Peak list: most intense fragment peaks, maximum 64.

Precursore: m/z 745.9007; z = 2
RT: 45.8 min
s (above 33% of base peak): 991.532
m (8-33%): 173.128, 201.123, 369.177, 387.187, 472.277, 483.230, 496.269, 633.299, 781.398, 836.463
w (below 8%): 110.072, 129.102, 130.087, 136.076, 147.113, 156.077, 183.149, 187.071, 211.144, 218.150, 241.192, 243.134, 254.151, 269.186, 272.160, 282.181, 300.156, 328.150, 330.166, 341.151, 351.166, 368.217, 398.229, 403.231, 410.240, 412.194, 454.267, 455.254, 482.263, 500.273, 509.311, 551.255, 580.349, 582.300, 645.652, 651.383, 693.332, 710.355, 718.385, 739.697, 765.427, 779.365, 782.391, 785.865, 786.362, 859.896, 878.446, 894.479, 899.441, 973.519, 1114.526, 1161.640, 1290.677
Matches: {"SLEGIPLAQVAAGGAH": 0.99}
Formula: C65H107N19O21
Error: -1.4 ppm
Intensity explained: 72%
Bond coverage: 11 of 15
Order not fixed by the main ion series: S1-L2, A12-A15
Annotation: y1 (156.077), y5 (412.194), y6 (483.230), y7 (582.300), y8 (710.355), y9 (781.398), y10 (894.479), y11 (991.532), y11^2 (496.269), y13 (1161.640), y14 (1290.677), b2 (201.123), b3 (330.166), b4 (387.187), b5 (500.273), y8-17 (693.332), b4-18 (369.177), b5-18 (482.263), a2 (173.128), a5 (472.277), int(IP-28) (183.149), int(EG) (187.071), int(IP) (211.144), int(LE) (243.134), int(PLA) (282.181), int(LEG) (300.156), int(PLAQ) (410.240), int(PLAQV) (509.311), int(PLAQVA) (580.349), imm(H) (110.072)

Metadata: Biological source: Homo sapiens. For these spectra the fragmentation method was HCD.